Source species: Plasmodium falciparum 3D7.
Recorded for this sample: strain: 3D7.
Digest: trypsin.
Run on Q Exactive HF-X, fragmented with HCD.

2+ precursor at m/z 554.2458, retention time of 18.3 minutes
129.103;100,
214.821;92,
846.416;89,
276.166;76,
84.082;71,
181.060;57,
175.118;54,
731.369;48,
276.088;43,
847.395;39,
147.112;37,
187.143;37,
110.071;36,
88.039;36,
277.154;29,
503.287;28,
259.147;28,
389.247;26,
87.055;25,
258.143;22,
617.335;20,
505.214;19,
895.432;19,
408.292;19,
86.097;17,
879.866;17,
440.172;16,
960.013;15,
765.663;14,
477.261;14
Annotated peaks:
ion	m/z
Imm-L/I	86.097
a1+	87.055
Imm-D	88.039
y1+	175.118
y2+	276.166
y3+	389.247
y4+	503.287
y5+	617.335
y6+	731.369
y7+	846.416
Call: NM(ox)DNNNITR - 99%
Molecular formula: C41H70N16O18S
Theoretical neutral mass: 1106.4775 Da
Precursor error: -0.4 ppm
Matched intensity: 37%
Bonds covered: 7 of 8
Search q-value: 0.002
Residues whose order the peaks leave open: N1-M2